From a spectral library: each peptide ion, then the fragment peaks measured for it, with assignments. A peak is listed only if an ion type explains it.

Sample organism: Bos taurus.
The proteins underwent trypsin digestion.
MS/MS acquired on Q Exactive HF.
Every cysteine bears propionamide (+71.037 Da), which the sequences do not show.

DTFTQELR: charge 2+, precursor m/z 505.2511
  86.10 | 1.00 [Imm-L/I]
  102.06 | 0.15 [Imm-E]
  120.08 | 0.71 [Imm-F]
  175.12 | 0.51 [y1]
  189.09 | 0.54 [a2]
  217.08 | 0.23 [b2]
  249.12 | 0.19 [internal TF]
  288.20 | 0.19 [y2]
  388.21 | 0.23 [y6-H2O^2]
  417.25 | 0.30 [y3]
  545.30 | 0.23 [y4]
  646.35 | 0.56 [y5]
  793.42 | 0.41 [y6]
Confidence in the match: very high

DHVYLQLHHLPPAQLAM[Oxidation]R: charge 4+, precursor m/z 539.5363
  175.12 | 0.27 [y1]
  195.11 | 0.10 [internal PP]
  253.09 | 0.44 [b2]
  266.15 | 0.34 [internal PPA]
  322.15 | 0.10 [y2]
  329.19 | 0.48 [y3-CH4SO]
  352.16 | 0.36 [b3]
  393.19 | 0.65 [y3]
  394.20 | 0.26 [internal PPAQ]
  442.28 | 0.66 [y4-CH4SO]
  450.24 | 0.10 [y8^2]
  451.90 | 0.34 [b11^3]
  506.27 | 0.61 [y4]
  563.78 | 0.09 [b9-NH3^2]
  570.34 | 0.33 [y5-CH4SO]
  572.29 | 0.83 [b9^2]
  617.31 | 0.14 [y5-NH3]
  620.32 | 0.12 [b10-NH3^2]
  628.31 | 0.15 [b5]
  628.83 | 1.00 [b10^2]
  634.33 | 0.26 [y5]
  641.37 | 0.13 [y6-CH4SO]
  677.35 | 0.24 [b11^2]
  756.37 | 0.09 [b6]
  1006.51 | 0.21 [b8]
  1143.56 | 0.12 [b9]
  1256.66 | 0.25 [b10]
Confidence in the match: very high

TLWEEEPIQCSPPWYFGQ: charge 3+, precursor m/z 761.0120
  159.09 | 0.44 [Imm-W]
  186.09 | 0.11 [y2-H2O]
  187.07 | 0.50 [y2-NH3]
  187.14 | 0.67 [a2]
  204.10 | 0.95 [y2]
  215.14 | 0.16 [b2]
  316.13 | 0.16 [internal WE]
  339.20 | 0.37 [internal PIQ]
  351.17 | 0.24 [y3]
  381.19 | 0.26 [internal PPW]
  401.22 | 0.15 [b3]
  445.17 | 0.16 [internal WEE]
  447.20 | 0.16 [internal PWY]
  514.23 | 0.08 [y4]
  530.26 | 0.10 [b4]
  544.26 | 0.23 [internal PPWY]
  574.22 | 0.15 [internal WEEE]
  659.30 | 0.16 [b5]
  691.33 | 0.21 [internal PPWYF]
  770.33 | 0.18 [b6-H2O]
  788.35 | 0.38 [b6]
  797.36 | 0.12 [y6]
  885.40 | 0.24 [b7]
  894.41 | 1.00 [y7]
  980.47 | 0.09 [b8-H2O]
  998.49 | 0.14 [b8]
  1126.53 | 0.10 [b9]
Confidence in the match: very high

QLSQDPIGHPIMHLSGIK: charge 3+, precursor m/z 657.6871
  147.11 | 0.35 [y1]
  214.15 | 0.46 [a2]
  225.12 | 0.20 [b2-NH3]
  242.15 | 0.53 [b2]
  312.16 | 0.11 [b3-NH3]
  331.12 | 0.13 [internal SQD]
  404.25 | 0.18 [y4]
  405.22 | 0.15 [internal PIGH]
  479.74 | 0.13 [b9-H2O^2]
  498.29 | 0.19 [y9^2]
  554.26 | 0.25 [b5-H2O]
  595.33 | 0.12 [y11^2]
  651.68 | 0.27 [parent-H2O^3]
  654.39 | 0.19 [y6]
  700.40 | 1.00 [y13^2]
  757.91 | 0.29 [y14^2]
  785.42 | 0.20 [y7]
  822.41 | 0.11 [b8-NH3]
  865.45 | 0.33 [y16^2]
  995.57 | 0.99 [y9]
Confidence in the match: very high

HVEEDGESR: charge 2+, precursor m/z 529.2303
  110.07 | 1.00 [Imm-H]
  175.12 | 0.15 [y1]
  209.14 | 0.93 [a2]
  237.13 | 0.67 [b2]
  262.15 | 0.22 [y2]
  348.16 | 0.12 [b3-H2O]
  448.22 | 0.21 [y4]
  692.29 | 0.08 [y6]
  803.32 | 0.13 [y7-H2O]
  821.33 | 0.86 [y7]
  920.39 | 0.38 [y8]
Confidence in the match: very high

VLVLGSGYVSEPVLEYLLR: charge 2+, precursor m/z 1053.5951
  175.12 | 0.24 [y1]
  185.16 | 0.21 [a2]
  197.13 | 0.06 [internal PV]
  213.16 | 0.78 [b2]
  270.18 | 0.08 [internal VLG]
  288.20 | 0.07 [y2]
  312.23 | 0.45 [b3]
  383.26 | 0.09 [internal LVLG]
  401.29 | 0.06 [y3]
  564.35 | 0.15 [y4]
  693.39 | 0.09 [y5]
  771.43 | 0.09 [b8-H2O]
  789.45 | 0.08 [b8]
  806.47 | 0.12 [y6]
  1002.60 | 0.72 [y8]
  1131.63 | 0.24 [y9]
  1218.67 | 1.00 [y10]
  1317.74 | 0.68 [y11]
  1480.79 | 0.26 [y12]
  1537.82 | 0.47 [y13]
  1624.86 | 0.28 [y14]
  1681.86 | 0.63 [y15]
  1794.95 | 0.19 [y16]
Confidence in the match: very high